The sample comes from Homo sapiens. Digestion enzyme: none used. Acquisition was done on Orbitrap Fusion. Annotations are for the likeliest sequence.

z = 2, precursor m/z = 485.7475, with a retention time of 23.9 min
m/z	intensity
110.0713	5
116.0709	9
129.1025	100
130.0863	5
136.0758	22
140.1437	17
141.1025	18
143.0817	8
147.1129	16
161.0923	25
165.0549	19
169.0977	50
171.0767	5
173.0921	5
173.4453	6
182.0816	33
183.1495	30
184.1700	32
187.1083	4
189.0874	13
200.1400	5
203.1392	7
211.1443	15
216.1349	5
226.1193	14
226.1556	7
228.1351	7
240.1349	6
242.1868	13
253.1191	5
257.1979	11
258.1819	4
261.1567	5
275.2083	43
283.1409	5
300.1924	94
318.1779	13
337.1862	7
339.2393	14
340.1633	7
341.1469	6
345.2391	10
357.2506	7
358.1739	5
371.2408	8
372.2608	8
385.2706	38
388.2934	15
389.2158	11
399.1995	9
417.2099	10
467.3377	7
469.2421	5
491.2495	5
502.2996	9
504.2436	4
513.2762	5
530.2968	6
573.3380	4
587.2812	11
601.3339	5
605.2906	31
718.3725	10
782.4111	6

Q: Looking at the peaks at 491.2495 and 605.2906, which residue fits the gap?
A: They sit 114.0411 apart, and that matches asparagine (N) (residue mass 114.0429).

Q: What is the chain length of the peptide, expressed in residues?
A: Residue count: 9.

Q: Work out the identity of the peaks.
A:
| m/z | ion |
|---|---|
| 182.0816 | y1 +Y |
| 253.1191 | y2 +A |
| 782.4111 | y7 |
| 189.0874 | b2 +TS |
| 491.2495 | b5 +SSK |
| 605.2906 | b6 +N |
| 718.3725 | b7 +I |
| 171.0767 | b2-H2O |
| 587.2812 | b6-H2O |
| 161.0923 | a2 |
| 136.0758 | imm Y |

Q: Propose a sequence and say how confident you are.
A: TSSSKNIAY
Certainty: 99%
Could also be: nothing close

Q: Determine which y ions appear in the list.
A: y1, y2 and y7.

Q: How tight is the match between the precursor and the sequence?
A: The calculated m/z is 485.7456, so the error is +3.8 ppm.

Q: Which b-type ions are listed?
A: b2, b5, b6 and b7.